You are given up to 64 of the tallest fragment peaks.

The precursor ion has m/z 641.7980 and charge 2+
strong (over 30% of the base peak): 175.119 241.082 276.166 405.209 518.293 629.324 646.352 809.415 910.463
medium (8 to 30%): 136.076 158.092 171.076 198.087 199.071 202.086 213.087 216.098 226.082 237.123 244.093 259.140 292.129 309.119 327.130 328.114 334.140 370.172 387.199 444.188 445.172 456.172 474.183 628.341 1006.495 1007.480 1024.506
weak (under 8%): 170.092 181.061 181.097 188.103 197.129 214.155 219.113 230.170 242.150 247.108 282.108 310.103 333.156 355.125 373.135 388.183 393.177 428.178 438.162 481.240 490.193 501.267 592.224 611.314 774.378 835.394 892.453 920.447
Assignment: (+42.01)-SENTYQIETR
ID confidence: near certain, 99%
Molecular formula: C53H83N15O22
Monoisotopic mass: 1281.5837 Da
Mass error: -1.8 ppm
Bonds covered: 8 of 9
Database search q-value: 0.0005
From protein: Klaroid protein (koi, A0A0B4KEE4)
Location: 2-11
Order not shown by the fragments: S1-E2
Identified fragments: 136.08 -> immonium Y | 158.09 -> y(1)-NH3 | 175.12 -> y(1) | 188.10 -> int(NT-CO) | 198.09 -> int(NT-H2O) | 214.16 -> int(QI-CO) | 216.10 -> int(NT) | 226.08 -> int(EN-H2O) | 241.08 -> b(2)-H2O | 242.15 -> int(QI) | 244.09 -> int(EN) | 259.14 -> y(2)-NH3 | 276.17 -> y(2) | 292.13 -> int(YQ) | 355.13 -> b(3)-H2O | 373.14 -> b(3) | 387.20 -> y(3)-H2O | 388.18 -> y(3)-NH3 | 393.18 -> int(TYQ) | 405.21 -> y(3) | 456.17 -> b(4)-H2O | 474.18 -> b(4) | 501.27 -> y(4)-NH3 | 518.29 -> y(4) | 628.34 -> y(5)-H2O | 629.32 -> y(5)-NH3 | 646.35 -> y(5) | 809.42 -> y(6) | 892.45 -> y(7)-H2O | 910.46 -> y(7) | 1006.50 -> y(8)-H2O | 1007.48 -> y(8)-NH3 | 1024.51 -> y(8)

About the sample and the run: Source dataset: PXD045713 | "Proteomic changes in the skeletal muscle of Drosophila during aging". Sample from Drosophila melanogaster. Sample details: run type: fraction series; strain: w1118; material: thorax (skeletal muscle), male; mixed conditions: age 1 week and 8 weeks; fraction: 14. Digestion: trypsin. Fragmentation by HCD; spectra measured on Orbitrap Fusion.